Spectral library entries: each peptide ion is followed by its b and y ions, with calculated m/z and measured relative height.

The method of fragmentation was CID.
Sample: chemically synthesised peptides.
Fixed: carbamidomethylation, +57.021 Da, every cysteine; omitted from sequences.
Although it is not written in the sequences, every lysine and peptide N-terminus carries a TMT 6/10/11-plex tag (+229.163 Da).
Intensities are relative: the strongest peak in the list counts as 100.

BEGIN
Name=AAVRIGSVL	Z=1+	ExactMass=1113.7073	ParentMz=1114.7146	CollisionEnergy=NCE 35
# m/z,intensità,assegnazione
372.244,32.9,b2
471.313,47.4,b3
488.308,10.5,y5
627.414,67.1,b4
644.409,11.8,y6
740.498,11.8,b5
743.477,11.8,y7
797.519,10.5,b6
814.515,13.2,y8
884.552,32.9,b7
983.620,100.0,b8
END

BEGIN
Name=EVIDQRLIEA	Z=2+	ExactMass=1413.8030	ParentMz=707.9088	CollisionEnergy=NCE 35
# m/z,intensità,assegnazione
359.213,6.0,b1
458.281,6.0,b2
485.780,6.0,b6^2+
528.806,1.0,y9^2+
542.322,4.0,b7^2+
571.365,6.0,b3
598.864,7.0,b8^2+
601.367,1.0,y5
663.385,23.0,b9^2+
686.392,100.0,b4
729.425,76.0,y6
814.451,1.0,b5
844.452,3.0,y7
957.536,3.0,y8
1056.605,5.0,y9
END

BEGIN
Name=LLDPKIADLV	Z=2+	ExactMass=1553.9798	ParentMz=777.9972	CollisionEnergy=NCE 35
# m/z,intensità,assegnazione
343.254,6.0,b1
456.338,5.0,b2
513.342,3.0,b5^2+
569.884,10.0,b6^2+
571.365,71.0,b3
605.402,8.0,b7^2+
662.916,100.0,b8^2+
719.458,17.0,b9^2+
984.629,59.0,y7
1099.656,4.0,y8
1212.740,4.0,y9
END

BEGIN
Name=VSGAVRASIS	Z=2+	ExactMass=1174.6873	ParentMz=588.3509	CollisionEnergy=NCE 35
# m/z,intensità,assegnazione
219.134,1.2,y2
329.239,13.4,b1
352.208,1.2,y7^2+
400.253,35.4,b6^2+
416.271,13.4,b2
435.772,8.5,b7^2+
473.292,6.1,b3
479.288,64.6,b8^2+
533.304,3.7,y5
535.830,100.0,b9^2+
544.329,90.2,b4
632.373,8.5,y6
643.398,25.6,b5
703.410,3.7,y7
760.431,24.4,y8
847.463,42.7,y9
957.568,4.9,b8
END

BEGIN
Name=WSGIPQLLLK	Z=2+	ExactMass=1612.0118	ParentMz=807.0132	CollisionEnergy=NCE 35
# m/z,intensità,assegnazione
376.276,18.0,y1
416.250,9.0,b1
489.360,12.0,y2
503.282,8.0,b2
560.303,31.0,b3
602.444,10.0,y3
673.387,67.0,b4
715.528,7.0,y4
770.440,5.0,b5
843.586,3.0,y5
898.498,6.0,b6
940.639,100.0,y6
1011.582,6.0,b7
1053.723,3.0,y7
1110.745,6.0,y8
1124.667,9.0,b8
1197.777,11.0,y9
1237.751,8.0,b9
END

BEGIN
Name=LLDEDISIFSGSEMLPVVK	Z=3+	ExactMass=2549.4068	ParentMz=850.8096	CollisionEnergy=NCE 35
# m/z,intensità,assegnazione
336.236,2.0,y4^2+
343.254,3.0,b1
376.276,13.0,y1
456.338,4.0,b2
475.344,6.0,y2
574.413,2.0,y3
638.363,5.0,y10^2+
671.465,100.0,y4
700.408,1.0,b4
784.549,13.0,y5
815.435,3.0,b5
915.590,9.0,y6
928.519,10.0,b6
1015.551,5.0,b7
1044.632,2.0,y7
1128.635,19.0,b8
1275.718,10.0,y10
1362.735,2.0,b10
1879.956,2.0,b15
END